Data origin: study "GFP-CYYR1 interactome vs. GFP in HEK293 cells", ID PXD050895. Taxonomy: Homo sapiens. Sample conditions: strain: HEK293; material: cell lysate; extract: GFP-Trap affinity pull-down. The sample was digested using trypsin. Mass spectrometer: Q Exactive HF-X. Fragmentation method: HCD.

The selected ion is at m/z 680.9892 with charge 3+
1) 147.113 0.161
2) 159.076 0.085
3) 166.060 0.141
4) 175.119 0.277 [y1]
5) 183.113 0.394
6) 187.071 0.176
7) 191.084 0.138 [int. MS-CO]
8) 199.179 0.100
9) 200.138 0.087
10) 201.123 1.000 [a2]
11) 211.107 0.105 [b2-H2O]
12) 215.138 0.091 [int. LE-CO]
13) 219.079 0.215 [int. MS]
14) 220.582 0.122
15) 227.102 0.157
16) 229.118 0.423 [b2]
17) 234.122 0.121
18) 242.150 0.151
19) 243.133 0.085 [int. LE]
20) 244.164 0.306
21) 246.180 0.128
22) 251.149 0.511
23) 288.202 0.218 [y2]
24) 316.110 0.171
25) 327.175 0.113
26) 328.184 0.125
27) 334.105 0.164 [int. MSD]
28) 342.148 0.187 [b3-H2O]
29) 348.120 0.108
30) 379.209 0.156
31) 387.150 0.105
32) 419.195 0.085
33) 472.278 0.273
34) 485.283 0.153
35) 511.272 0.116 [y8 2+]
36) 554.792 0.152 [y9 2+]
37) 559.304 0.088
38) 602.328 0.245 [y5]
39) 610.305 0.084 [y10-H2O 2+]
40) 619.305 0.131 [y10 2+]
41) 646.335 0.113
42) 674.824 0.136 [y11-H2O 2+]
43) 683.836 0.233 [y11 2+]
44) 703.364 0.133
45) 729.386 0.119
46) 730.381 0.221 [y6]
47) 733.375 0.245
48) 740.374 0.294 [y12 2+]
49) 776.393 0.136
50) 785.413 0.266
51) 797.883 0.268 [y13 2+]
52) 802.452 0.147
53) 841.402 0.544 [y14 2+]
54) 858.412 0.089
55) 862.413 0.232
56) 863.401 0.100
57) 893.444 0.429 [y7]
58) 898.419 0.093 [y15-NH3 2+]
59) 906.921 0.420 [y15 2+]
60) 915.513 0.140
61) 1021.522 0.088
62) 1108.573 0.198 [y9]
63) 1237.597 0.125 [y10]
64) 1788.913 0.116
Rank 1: EVMSDLEESKYQNAELR
How sure: high, 99%
Could also be: none
Mods: none
Formula: C85H137N23O33S
Calculated monoisotopic mass: 2039.9470 Da
Error: -0.6 ppm
Matched intensity: 53%
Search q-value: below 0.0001
Protein match: AMP deaminase 2 (AMPD2, Q01433)
Protein positions: 470-486
Neutral mass: 2039.946 Da
Order not fixed by the main ion series: E1-V2, N13-E15